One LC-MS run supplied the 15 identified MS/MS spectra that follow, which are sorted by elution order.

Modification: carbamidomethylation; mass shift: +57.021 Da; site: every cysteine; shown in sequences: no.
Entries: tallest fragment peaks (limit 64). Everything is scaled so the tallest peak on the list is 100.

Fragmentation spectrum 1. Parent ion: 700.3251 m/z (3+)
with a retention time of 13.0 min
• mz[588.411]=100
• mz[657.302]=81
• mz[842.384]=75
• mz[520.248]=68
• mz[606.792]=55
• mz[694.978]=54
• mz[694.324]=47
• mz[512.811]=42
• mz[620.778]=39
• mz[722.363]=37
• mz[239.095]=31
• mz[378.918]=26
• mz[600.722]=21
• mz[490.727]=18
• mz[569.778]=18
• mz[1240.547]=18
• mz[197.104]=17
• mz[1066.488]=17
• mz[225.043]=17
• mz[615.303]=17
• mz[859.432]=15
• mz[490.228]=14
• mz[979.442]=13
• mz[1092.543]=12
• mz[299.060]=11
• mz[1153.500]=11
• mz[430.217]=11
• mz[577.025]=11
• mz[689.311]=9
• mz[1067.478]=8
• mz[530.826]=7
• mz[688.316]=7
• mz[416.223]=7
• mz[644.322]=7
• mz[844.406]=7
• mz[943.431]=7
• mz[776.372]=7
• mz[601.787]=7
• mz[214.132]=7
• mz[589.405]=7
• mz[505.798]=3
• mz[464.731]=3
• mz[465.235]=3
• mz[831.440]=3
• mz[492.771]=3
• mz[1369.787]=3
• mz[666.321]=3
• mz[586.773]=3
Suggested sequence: GRHGSGLGHSSSHGQHGSGSGR (probable)
Monoisotopic mass: 2097.9550 Da; Intensity explained: 49%
Explained peaks: y7 at 657.30, y9 at 842.38, y6 at 520.25, prec-H2O^3 at 694.32, y13^2 at 620.78, b8 at 722.36, y13 at 1240.55, b2-NH3 at 197.10, y11 at 1066.49, b9 at 859.43, y10^2 at 490.23, y10 at 979.44, y12 at 1153.50, b9^2 at 430.22, y14^2 at 689.31, y20^2 at 943.43, b2 at 214.13, b10-H2O^2 at 464.73, b10-H2O^2 13C at 465.24, a9 at 831.44

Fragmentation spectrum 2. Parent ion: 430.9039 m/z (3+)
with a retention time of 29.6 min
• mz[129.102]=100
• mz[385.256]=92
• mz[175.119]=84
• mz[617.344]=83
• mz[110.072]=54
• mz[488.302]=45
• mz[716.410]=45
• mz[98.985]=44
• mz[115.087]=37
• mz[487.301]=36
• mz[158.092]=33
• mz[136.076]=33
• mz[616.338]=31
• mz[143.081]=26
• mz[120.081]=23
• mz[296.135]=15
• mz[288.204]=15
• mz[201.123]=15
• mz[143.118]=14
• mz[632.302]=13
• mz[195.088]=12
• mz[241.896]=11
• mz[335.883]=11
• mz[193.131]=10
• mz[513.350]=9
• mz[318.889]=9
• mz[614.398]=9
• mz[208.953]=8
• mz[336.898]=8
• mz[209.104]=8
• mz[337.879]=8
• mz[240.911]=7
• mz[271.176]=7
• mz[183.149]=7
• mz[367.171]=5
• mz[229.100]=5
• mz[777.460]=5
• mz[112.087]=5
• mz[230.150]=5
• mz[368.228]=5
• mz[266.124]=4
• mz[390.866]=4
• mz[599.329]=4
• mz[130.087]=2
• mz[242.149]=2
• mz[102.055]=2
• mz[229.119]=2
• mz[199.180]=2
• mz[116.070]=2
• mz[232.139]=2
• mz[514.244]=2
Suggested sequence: TGHAFYTKPIR (confident)
Monoisotopic mass: 1289.6881 Da; Intensity explained: 40%
Explained peaks: y3 at 385.26, y1 at 175.12, H immonium at 110.07, y1-NH3 at 158.09, Y immonium at 136.08, F immonium at 120.08, b3 at 296.14, y2 at 288.20, y3^2 at 193.13, y4 at 513.35, y5 at 614.40, y2-NH3 at 271.18, b4 at 367.17, y6 at 777.46, R-NH3 immonium at 112.09, y3-NH3 at 368.23, internal GHA at 266.12, b5 at 514.24

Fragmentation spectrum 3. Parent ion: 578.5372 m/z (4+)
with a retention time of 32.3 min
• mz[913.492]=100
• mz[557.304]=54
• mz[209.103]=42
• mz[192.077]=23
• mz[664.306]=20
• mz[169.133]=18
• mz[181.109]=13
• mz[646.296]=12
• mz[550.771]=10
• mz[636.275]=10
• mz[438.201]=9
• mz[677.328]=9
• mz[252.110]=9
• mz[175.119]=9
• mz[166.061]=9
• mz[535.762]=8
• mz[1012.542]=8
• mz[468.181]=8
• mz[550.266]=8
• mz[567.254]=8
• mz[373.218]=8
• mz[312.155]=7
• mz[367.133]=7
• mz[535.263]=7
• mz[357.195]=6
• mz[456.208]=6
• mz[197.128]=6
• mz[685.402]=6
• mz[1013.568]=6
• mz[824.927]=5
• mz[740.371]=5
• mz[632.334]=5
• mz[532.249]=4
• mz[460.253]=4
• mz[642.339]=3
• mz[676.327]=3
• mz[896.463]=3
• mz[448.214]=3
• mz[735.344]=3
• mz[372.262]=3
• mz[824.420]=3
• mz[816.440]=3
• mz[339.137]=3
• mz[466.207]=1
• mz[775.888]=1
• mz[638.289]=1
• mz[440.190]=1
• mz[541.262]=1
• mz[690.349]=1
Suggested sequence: AHPVDGSPATDGGHVPMKPSPTR (confident)
Monoisotopic mass: 2310.1175 Da; Intensity explained: 70%
Explained peaks: y8 at 913.49, y5 at 557.30, b2 at 209.10, b7 at 664.31, internal PV-CO at 169.13, a2 at 181.11, b7-H2O at 646.30, internal GGH at 252.11, y1 at 175.12, y3 at 373.22, internal PVD at 312.16, internal DGGH at 367.13, internal PMK at 357.20, internal PVDGS at 456.21, internal PV at 197.13, y6 at 685.40, y16^2 13C at 824.93, y14^2 at 740.37, y12^2 at 632.33, y4 at 460.25, y8-NH3 at 896.46, y16^2 at 824.42, y7 at 816.44, y15^2 at 775.89

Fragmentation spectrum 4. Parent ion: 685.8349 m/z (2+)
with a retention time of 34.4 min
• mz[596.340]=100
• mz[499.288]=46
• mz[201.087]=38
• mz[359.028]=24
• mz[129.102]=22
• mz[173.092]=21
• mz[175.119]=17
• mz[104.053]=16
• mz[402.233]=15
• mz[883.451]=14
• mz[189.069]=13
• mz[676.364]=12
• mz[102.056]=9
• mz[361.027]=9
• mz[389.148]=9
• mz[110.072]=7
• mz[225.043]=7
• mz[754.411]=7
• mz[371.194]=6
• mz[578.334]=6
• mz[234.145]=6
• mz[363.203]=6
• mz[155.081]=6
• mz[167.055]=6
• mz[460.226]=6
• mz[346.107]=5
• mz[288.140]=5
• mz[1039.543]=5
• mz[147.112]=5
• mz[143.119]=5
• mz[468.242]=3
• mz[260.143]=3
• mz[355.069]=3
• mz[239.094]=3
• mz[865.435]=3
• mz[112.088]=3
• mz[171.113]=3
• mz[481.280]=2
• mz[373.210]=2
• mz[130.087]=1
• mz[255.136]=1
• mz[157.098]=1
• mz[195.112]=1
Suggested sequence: AEMGVEGTPPPASK (confident)
Monoisotopic mass: 1369.6548 Da; Intensity explained: 73%
Explained peaks: y6 at 596.34, y5 at 499.29, b2 at 201.09, y1-H2O at 129.10, a2 at 173.09, M immonium at 104.05, y4 at 402.23, y9 at 883.45, internal MG at 189.07, E immonium at 102.06, b4 at 389.15, y8 at 754.41, y6-H2O at 578.33, y2 at 234.15, internal PPPA at 363.20, internal MGV at 288.14, y11 at 1039.54, y1 at 147.11, y9-H2O at 865.44, y5-H2O at 481.28, y1-NH3 at 130.09, internal GV at 157.10, internal PP at 195.11

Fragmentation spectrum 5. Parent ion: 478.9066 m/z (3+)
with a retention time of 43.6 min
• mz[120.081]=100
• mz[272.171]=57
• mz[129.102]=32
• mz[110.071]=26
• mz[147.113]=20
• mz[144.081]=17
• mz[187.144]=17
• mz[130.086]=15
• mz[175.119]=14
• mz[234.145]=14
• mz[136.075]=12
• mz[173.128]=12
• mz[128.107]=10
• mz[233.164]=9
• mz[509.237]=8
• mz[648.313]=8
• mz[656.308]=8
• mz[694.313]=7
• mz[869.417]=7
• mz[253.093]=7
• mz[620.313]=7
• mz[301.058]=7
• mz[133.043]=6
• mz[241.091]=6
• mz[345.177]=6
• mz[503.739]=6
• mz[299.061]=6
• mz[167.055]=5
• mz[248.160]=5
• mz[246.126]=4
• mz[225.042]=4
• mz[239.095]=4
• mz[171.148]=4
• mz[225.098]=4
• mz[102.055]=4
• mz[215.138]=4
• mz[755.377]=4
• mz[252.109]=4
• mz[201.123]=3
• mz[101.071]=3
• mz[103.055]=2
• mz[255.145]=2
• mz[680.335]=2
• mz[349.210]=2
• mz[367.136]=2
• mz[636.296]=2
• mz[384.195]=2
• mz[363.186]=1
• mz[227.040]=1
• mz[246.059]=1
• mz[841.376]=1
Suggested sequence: VTIDHNVFCTTK (confident)
Monoisotopic mass: 1433.6973 Da; Intensity explained: 57%
Explained peaks: F immonium at 120.08, y1-H2O at 129.10, H immonium at 110.07, y1 at 147.11, internal TI-CO at 187.14, y1-NH3 at 130.09, a2 at 173.13, y4 at 509.24, y5 at 656.31, y7 at 869.42, internal DH at 253.09, C(cam) immonium at 133.04, y8^2 at 503.74, y2 at 248.16, internal DH-CO at 225.10, internal TI at 215.14, y6 at 755.38, internal HN at 252.11, b2 at 201.12, b6 at 680.34, y3 at 349.21, internal DHN at 367.14, b11-NH3^2 at 636.30

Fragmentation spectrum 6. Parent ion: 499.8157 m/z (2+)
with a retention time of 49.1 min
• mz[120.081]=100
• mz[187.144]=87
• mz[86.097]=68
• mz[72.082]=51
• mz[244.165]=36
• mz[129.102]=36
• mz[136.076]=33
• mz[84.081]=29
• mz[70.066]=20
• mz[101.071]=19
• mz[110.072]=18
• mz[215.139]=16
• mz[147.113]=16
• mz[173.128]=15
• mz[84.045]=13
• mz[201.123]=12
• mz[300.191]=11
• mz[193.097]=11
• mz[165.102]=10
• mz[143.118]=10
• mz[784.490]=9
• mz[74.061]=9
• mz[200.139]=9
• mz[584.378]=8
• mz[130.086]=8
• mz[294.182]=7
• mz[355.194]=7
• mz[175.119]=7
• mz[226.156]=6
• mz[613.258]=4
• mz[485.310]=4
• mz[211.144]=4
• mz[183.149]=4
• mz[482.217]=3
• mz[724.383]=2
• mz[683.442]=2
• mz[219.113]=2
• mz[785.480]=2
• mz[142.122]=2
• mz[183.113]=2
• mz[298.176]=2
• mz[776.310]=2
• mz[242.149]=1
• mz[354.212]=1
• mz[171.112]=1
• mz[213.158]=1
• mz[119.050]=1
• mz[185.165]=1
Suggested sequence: TLTVVLQPK (confident)
Monoisotopic mass: 997.6172 Da; Intensity explained: 68%
Explained peaks: a2 at 187.14, L/I immonium at 86.10, V immonium at 72.08, y2 at 244.17, y1-H2O at 129.10, K-NH3 immonium at 84.08, P immonium at 70.07, Q immonium at 101.07, b2 at 215.14, y1 at 147.11, internal TV-CO at 173.13, Q-NH3 immonium at 84.05, internal TV at 201.12, internal TVV at 300.19, y7 at 784.49, a1 at 74.06, y5 at 584.38, y1-NH3 at 130.09, y3-NH3 at 355.19, y2-H2O at 226.16, y4 at 485.31, y6 at 683.44, internal TV-H2O at 183.11, b3-H2O at 298.18, internal LQ at 242.15, y3-H2O at 354.21, internal VL at 213.16, internal VL-CO at 185.17

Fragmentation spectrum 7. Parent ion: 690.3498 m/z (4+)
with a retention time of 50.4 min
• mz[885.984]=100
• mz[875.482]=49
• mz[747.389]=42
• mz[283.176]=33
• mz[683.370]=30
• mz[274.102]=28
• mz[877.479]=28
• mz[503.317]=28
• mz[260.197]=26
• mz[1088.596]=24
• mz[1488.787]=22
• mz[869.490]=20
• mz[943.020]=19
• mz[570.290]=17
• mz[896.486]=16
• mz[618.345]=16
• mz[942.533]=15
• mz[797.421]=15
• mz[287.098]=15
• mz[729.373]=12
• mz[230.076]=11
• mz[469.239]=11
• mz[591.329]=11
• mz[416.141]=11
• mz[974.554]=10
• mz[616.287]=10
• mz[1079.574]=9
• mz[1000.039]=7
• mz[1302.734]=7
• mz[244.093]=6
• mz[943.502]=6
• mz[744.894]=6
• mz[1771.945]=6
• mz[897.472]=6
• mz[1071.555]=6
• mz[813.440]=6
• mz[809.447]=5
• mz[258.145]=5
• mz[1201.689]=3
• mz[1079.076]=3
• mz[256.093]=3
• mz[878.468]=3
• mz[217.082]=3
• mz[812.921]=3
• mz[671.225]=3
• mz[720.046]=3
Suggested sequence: SVDGGGESADLPGKGETINVKEDGSVLK (confident)
Monoisotopic mass: 2757.3668 Da; Intensity explained: 74%
Explained peaks: y17^2 at 885.98, y8 at 875.48, y7 at 747.39, internal PGK at 283.18, internal GES at 274.10, y17-NH3^2 at 877.48, y5 at 503.32, y2 at 260.20, y10 at 1088.60, y14 at 1488.79, internal PGKGET at 570.29, y6 at 618.35, y18^2 at 942.53, internal DGGG at 287.10, y7-H2O at 729.37, internal DGG at 230.08, internal PGKGE at 469.24, y9 at 974.55, y19^2 at 1000.04, y12 at 1302.73, internal GGE at 244.09, y14^2 at 744.89, internal KE at 258.15, y11 at 1201.69, y21^2 at 1079.08, internal GES-H2O at 256.09, internal ES at 217.08

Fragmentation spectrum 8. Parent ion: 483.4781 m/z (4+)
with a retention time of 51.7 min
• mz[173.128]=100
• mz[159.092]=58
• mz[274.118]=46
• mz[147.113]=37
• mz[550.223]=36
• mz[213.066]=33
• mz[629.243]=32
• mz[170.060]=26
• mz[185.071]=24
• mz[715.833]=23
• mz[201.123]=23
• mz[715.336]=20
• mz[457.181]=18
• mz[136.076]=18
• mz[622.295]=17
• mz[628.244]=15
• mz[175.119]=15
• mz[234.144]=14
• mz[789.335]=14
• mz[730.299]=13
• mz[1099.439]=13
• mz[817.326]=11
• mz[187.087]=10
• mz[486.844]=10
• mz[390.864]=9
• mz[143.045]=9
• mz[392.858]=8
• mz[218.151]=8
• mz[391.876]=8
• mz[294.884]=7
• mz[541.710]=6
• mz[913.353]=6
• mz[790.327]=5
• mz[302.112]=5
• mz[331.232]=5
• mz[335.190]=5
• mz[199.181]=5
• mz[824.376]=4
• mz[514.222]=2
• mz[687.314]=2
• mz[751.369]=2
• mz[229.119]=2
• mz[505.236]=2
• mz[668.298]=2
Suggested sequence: SLDWWGTRGEHCDLAK (probable)
Monoisotopic mass: 1929.8792 Da; Intensity explained: 40%
Explained peaks: a2 at 173.13, W immonium at 159.09, y1 at 147.11, y12^2 13C at 715.83, b2 at 201.12, y12^2 at 715.34, y11^2 at 622.30, y2 at 218.15, y3 at 331.23

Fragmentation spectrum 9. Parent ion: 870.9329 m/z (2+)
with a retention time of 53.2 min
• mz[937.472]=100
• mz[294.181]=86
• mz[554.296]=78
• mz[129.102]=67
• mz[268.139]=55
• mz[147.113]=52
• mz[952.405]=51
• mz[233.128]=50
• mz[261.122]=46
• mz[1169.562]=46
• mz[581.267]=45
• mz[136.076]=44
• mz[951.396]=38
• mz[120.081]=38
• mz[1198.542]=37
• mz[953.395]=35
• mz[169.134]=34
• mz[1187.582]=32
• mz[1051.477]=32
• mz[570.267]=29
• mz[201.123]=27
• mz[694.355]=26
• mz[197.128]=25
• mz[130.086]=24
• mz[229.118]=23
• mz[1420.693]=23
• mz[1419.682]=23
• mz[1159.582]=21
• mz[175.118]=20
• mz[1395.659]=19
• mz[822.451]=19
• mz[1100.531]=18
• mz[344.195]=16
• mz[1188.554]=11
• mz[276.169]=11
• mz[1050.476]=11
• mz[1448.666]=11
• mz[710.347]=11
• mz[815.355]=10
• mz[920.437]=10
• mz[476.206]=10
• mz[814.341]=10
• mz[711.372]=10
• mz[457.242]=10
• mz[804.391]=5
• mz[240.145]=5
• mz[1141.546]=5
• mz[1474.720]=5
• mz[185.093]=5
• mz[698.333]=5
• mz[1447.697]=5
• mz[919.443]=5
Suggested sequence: [Gln->pyro-Glu]-QRPSEIKDYSPYFK (confident)
Monoisotopic mass: 1739.8519 Da; Intensity explained: 64%
Explained peaks: b8 at 937.47, y2 at 294.18, y4 at 554.30, y1-H2O at 129.10, b2 at 268.14, y1 at 147.11, internal PY-CO at 233.13, internal PY at 261.12, b10-H2O at 1169.56, b5 at 581.27, Y immonium at 136.08, F immonium at 120.08, b10 at 1187.58, b6 at 694.36, y1-NH3 at 130.09, a12 13C at 1420.69, a12 at 1419.68, b7 at 822.45, b9 at 1100.53, y2-H2O at 276.17, b8-NH3 at 920.44, y3 at 457.24, y6 at 804.39, a2 at 240.15, internal PS at 185.09, b12 at 1447.70

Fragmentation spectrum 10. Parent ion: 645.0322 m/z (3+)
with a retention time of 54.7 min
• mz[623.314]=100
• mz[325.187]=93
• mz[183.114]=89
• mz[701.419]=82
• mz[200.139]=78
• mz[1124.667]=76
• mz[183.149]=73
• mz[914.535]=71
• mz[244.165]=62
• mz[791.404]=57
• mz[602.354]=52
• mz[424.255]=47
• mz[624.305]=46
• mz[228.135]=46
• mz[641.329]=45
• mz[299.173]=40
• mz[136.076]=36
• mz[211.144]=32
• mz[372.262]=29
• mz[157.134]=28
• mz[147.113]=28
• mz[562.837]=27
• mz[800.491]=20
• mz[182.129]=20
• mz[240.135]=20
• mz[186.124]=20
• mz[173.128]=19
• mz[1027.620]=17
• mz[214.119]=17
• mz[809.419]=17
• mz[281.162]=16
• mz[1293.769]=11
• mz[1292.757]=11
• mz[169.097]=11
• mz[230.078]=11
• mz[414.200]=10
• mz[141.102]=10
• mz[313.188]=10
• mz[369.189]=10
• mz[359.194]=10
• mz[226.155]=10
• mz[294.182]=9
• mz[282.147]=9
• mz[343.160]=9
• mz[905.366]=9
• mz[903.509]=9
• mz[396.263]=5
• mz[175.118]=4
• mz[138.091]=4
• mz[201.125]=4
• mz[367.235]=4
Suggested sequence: QVALNDPAPINVVTEKPK (confident)
Monoisotopic mass: 1932.0680 Da; Intensity explained: 90%
Explained peaks: b6-H2O at 623.31, internal PIN at 325.19, internal VT-H2O at 183.11, y6 at 701.42, a2 at 200.14, y10 at 1124.67, internal PI-CO at 183.15, y8 at 914.54, y2 at 244.17, b8-H2O at 791.40, y5 at 602.35, internal PINV at 424.26, b6-NH3 at 624.31, b2 at 228.14, b6 at 641.33, b3 at 299.17, internal PI at 211.14, y3 at 372.26, y1 at 147.11, y10^2 at 562.84, y7 at 800.49, internal NV-CO at 186.12, internal VT-CO at 173.13, y9 at 1027.62, internal NV at 214.12, b8 at 809.42, b3-H2O at 281.16, y12 13C at 1293.77, y12 at 1292.76, internal PA at 169.10, internal ND at 230.08, internal ALND at 414.20, internal PA-CO at 141.10, internal NVV at 313.19, internal TEK at 359.19, y2-H2O at 226.16, b3-NH3 at 282.15, internal LND at 343.16, internal VT at 201.13

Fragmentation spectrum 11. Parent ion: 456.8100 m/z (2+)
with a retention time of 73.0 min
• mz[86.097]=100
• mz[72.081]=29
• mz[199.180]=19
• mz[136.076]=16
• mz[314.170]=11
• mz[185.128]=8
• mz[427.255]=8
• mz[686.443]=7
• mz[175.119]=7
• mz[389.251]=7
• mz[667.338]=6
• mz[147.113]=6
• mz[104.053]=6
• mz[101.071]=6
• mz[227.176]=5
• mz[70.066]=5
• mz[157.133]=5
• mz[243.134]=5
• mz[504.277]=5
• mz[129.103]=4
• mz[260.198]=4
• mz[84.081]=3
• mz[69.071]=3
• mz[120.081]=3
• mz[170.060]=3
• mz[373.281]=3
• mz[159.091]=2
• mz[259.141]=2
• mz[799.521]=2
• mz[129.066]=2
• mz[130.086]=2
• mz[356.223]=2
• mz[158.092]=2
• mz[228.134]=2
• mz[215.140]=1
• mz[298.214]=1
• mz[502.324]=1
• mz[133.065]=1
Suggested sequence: ILALELLK (confident)
Monoisotopic mass: 911.6056 Da; Intensity explained: 65%
Explained peaks: L/I immonium at 86.10, a2 at 199.18, internal ALE at 314.17, internal LA at 185.13, internal LALE at 427.26, y6 at 686.44, y1 at 147.11, b2 at 227.18, internal LA-CO at 157.13, internal LE at 243.13, y1-H2O at 129.10, y2 at 260.20, K-NH3 immonium at 84.08, y3 at 373.28, y7 at 799.52, y1-NH3 at 130.09, internal LE-CO at 215.14, b3 at 298.21, y4 at 502.32
Further peaks fit a co-eluting peptide: GAVGAMLVYDITR [z=3] - b2 at 129.07, y1 at 175.12, b3 at 228.13, y3 at 389.25, y4 at 504.28, y5 at 667.34

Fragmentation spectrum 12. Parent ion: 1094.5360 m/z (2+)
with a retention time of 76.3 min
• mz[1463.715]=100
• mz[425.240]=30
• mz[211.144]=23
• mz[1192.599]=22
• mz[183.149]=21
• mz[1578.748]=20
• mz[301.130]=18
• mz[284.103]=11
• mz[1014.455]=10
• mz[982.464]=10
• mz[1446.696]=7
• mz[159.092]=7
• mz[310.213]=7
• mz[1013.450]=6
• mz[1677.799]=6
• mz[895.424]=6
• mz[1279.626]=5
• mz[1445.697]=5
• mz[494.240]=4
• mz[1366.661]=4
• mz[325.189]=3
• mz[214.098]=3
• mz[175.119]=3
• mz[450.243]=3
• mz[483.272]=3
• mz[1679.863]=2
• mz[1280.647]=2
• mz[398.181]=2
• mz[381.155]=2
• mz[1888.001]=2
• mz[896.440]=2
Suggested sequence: WNPLVDPSSPISGATSEFQR (confident)
Monoisotopic mass: 2187.0596 Da; Intensity explained: 91%
Explained peaks: y14 at 1463.72, internal PLVD at 425.24, internal PL at 211.14, y11 at 1192.60, internal PL-CO at 183.15, y15 at 1578.75, b2 at 301.13, b2-NH3 at 284.10, y9 at 982.46, y14-NH3 at 1446.70, W immonium at 159.09, internal PLV at 310.21, y16 at 1677.80, y8 at 895.42, y12 at 1279.63, y14-H2O at 1445.70, b4-NH3 at 494.24, y13 at 1366.66, internal NPL at 325.19, y1 at 175.12, y3 at 450.24, b3 at 398.18, b3-NH3 at 381.16

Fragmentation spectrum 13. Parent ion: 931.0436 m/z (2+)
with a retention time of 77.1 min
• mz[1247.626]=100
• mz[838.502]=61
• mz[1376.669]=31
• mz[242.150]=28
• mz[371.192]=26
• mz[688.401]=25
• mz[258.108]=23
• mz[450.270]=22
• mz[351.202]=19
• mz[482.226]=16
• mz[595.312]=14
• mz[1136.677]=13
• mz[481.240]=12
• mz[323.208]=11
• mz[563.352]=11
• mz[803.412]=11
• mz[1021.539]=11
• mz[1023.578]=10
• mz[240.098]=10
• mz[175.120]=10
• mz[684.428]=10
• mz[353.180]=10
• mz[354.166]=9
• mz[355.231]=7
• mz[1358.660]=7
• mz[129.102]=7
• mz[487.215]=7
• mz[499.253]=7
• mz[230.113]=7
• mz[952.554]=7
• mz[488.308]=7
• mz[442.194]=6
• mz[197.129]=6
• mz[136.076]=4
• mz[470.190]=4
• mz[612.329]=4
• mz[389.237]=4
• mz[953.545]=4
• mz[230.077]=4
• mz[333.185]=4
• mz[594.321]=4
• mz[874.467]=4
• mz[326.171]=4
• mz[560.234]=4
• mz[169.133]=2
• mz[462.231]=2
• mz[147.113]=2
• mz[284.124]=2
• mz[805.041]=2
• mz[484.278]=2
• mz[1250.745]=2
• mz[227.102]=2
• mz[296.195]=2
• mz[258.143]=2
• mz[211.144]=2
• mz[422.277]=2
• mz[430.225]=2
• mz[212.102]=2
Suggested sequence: QEIQLILANPGPVVIEK (confident)
Monoisotopic mass: 1860.0720 Da; Intensity explained: 58%
Explained peaks: b7 at 838.50, internal IQ at 242.15, b3 at 371.19, b2 at 258.11, internal PGPVV at 450.27, internal PGPV at 351.20, b4-NH3 at 482.23, b5-NH3 at 595.31, y11 at 1136.68, b4-H2O at 481.24, internal PGPVVI at 563.35, b9 at 1023.58, b2-H2O at 240.10, y6 at 684.43, b3-H2O at 353.18, b3-NH3 at 354.17, internal IQL at 355.23, y1-H2O at 129.10, b4 at 499.25, a2 at 230.11, y9 at 952.55, y4 at 488.31, internal PV at 197.13, b5 at 612.33, y3 at 389.24, b5-H2O at 594.32, internal PV-CO at 169.13, y1 at 147.11, internal EIQL at 484.28, internal PVV at 296.20, y2-H2O at 258.14, internal NP at 212.10

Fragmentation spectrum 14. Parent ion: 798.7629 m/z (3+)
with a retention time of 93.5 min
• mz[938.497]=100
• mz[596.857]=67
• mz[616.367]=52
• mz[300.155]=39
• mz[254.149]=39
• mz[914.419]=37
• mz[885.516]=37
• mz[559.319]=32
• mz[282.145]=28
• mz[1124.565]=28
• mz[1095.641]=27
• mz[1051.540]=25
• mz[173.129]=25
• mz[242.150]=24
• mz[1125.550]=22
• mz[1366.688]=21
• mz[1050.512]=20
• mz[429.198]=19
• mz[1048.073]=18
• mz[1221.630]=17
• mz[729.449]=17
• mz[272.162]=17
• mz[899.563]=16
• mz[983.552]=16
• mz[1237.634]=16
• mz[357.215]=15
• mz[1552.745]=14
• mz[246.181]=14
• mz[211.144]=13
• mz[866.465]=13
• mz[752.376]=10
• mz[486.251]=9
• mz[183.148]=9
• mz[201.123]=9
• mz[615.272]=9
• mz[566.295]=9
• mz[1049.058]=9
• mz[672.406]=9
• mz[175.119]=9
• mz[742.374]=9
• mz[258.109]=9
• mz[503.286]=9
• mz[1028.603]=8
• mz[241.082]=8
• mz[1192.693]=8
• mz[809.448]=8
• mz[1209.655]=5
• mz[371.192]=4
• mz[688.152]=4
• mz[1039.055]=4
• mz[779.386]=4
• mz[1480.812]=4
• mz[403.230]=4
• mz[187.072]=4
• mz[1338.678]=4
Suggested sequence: [Acetyl]-GSIEEEARPLIEEGLILQEVK (confident)
Monoisotopic mass: 2393.2690 Da; Intensity explained: 41%
Explained peaks: y5 at 616.37, b3 at 300.16, b8 at 914.42, b3-H2O at 282.15, b10 at 1124.57, b12 at 1366.69, b4 at 429.20, y18^2 at 1048.07, y6 at 729.45, a3 at 272.16, y8 at 899.56, y17^2 at 983.55, b11 at 1237.63, y3-H2O at 357.22, b14 at 1552.75, y2 at 246.18, y4-NH3 at 486.25, y4 at 503.29, y9 at 1028.60, a11 at 1209.66, internal LQE at 371.19, y18-H2O^2 at 1039.06, b2 at 187.07

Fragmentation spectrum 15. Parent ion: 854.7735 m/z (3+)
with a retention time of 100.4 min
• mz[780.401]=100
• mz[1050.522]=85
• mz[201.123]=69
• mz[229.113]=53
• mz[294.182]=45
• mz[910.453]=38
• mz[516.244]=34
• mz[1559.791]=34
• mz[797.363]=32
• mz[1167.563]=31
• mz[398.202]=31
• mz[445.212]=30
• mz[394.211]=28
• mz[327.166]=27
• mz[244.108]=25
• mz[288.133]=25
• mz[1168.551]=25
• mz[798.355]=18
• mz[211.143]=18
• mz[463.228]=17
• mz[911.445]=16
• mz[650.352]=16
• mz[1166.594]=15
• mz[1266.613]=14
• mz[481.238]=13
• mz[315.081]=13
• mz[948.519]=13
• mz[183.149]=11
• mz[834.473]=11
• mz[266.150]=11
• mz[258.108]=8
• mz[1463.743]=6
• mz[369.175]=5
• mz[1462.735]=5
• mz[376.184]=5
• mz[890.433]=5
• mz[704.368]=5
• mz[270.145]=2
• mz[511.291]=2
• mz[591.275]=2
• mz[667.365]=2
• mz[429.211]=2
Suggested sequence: DIFSAIGWIPPAQSMNAIQEVFK (confident)
Monoisotopic mass: 2561.2988 Da; Intensity explained: 55%
Explained peaks: y14^2 at 780.40, a2 at 201.12, y2 at 294.18, b5-H2O at 516.24, y14 at 1559.79, b4-H2O at 445.21, internal PPAQ at 394.21, internal GW at 244.11, internal IP at 211.14, b4 at 463.23, y5 at 650.35, y10 at 1166.59, internal PPAQS at 481.24, y8 at 948.52, internal IP-CO at 183.15, y7 at 834.47, internal PPA at 266.15, internal QE at 258.11, y13 13C at 1463.74, y13 at 1462.74, b3 at 376.18, b8 at 890.43, b7 at 704.37

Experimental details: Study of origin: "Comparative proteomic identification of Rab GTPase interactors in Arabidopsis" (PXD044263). Species of origin: Arabidopsis thaliana. The study sought candidate interactors of post-Golgi Rab GTPases in Arabidopsis roots. GFP-tagged RAB-A5c, RAB-A2a and RAB-G3f were pulled down with anti-GFP beads from crosslinked microsomes, with untagged wild-type Col-0 plants as control, about three replicates per line. Interactor lists were ranked by comparing the proteomes. Conditions of this sample: strain: Col-0; material: roots; treatment: naphthyl acetic acid; dose: 5 µM; time: 3 days after treatment (17 days growth); medium: 0.3x Murashige and Skoog, 1% sucrose, liquid; extract: anti-GFP co-immunoprecipitation of crosslinked microsomes. The digestion used trypsin. Run on Q Exactive.